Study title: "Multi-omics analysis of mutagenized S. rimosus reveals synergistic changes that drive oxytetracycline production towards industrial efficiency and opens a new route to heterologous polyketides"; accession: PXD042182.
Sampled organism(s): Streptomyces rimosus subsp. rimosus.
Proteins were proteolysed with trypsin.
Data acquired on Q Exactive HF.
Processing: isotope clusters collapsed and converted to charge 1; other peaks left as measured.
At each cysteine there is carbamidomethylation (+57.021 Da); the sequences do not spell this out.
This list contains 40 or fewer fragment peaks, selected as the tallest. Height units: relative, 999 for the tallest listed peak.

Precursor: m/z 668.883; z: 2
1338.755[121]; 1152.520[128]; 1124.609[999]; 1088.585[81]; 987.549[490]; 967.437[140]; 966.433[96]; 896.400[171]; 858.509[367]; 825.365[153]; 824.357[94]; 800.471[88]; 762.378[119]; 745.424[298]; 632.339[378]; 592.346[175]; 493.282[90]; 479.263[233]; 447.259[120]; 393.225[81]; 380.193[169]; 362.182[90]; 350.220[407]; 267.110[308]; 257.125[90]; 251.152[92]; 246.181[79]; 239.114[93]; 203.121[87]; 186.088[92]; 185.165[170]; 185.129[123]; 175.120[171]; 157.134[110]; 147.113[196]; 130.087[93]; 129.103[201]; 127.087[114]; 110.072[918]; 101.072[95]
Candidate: VLHELLGQSNVK - 99%
Modifications: none; Share of listed intensity explained: 76%; Backbone bonds with an ion: 8 of 11; Source protein: Sulfurtransferase (SRIMR7_16605, A0ABY3Z0J4); Protein positions: 247-258; Taxon: Streptomyces rimosus; Peptide ends: one end was not made by the enzyme; Order taken from the database: V1-L2, G7-Q8, S9-N10
Ions assigned: 147.11 [y(1) +K] | 246.18 [y(2) +V] | 447.26 [y(4) +SN] | 632.34 [y(6) +GQ] | 745.42 [y(7) +L] | 858.51 [y(8) +L] | 987.55 [y(9) +E] | 1124.61 [y(10) +H] | 350.22 [b(3) +VLH] | 479.26 [b(4) +E] | 592.35 [b(5) +L] | 129.10 [y(1)-18] | 130.09 [y(1)-17] | 185.17 [a(2)] | 186.09 [GQ internal] | 239.11 [HE-28 internal] | 251.15 [LH internal] | 267.11 [HE internal] | 362.18 [LHE-18 internal] | 380.19 [LHE internal] | 493.28 [LHEL internal] | 101.07 [immonium Q] | 110.07 [immonium H]